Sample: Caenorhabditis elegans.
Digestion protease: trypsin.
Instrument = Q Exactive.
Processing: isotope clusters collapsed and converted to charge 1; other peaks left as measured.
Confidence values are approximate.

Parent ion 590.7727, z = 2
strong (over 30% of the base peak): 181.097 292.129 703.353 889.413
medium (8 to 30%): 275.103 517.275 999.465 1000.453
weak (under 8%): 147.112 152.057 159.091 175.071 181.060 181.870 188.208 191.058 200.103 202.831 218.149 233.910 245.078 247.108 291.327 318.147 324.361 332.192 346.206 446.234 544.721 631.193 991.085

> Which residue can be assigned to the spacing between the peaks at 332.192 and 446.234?
The gap comes to 114.042. The residue that fits is asparagine (N), residue mass 114.043.

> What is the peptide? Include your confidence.
YQGEWANNAK, 99%

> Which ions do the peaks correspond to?
889.41  y8
292.13  b2
703.35  y6
275.10  b2-NH3
517.28  y5
999.47  y9-H2O
1000.45  y9-NH3
147.11  y1
446.23  y4
218.15  y2
159.09  imm(W)
332.19  y3